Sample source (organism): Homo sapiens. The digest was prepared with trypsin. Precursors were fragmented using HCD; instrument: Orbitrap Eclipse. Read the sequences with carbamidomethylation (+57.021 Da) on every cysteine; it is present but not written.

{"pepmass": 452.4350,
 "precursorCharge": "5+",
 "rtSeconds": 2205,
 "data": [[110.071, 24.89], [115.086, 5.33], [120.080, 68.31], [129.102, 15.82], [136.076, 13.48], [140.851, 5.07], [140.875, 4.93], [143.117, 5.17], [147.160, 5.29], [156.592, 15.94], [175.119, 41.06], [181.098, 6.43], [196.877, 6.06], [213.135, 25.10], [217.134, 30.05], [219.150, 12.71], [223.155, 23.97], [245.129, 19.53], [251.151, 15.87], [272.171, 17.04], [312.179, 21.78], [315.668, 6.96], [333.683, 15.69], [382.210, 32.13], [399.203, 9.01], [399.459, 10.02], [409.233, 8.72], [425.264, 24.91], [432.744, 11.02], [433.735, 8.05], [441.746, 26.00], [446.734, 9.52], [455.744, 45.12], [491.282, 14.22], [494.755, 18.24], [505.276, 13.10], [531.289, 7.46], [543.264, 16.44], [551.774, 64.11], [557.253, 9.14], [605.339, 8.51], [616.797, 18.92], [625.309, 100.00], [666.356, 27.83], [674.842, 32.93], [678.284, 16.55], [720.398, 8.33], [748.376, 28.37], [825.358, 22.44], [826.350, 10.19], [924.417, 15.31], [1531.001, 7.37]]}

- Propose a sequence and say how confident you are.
  HIKTGEPFVFNYREDLHR [secure, 99%]

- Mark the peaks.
  625.309 = y9++, 120.080 = Imm-F, 551.774 = y8++, 455.744 = b8++, 175.119 = y1+, 674.842 = y10++, 382.210 = b7++, 217.134 = PF-CO internal, 748.376 = y11++, 666.356 = b6+, 213.135 = y3++, 425.264 = y3+, 110.071 = Imm-H, 223.155 = a2+, 312.179 = y2+, 245.129 = PF internal, 616.797 = y9-NH3++, 494.755 = y7++, 543.264 = y8-NH3++, 156.592 = y2++, 251.151 = b2+, 333.683 = b6++, 136.076 = Imm-Y, 505.276 = b9++, 446.734 = b8-H2O++

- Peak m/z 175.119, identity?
  The peak at m/z 175.119 belongs to y1+, i.e. the last residue (R), charge 1+.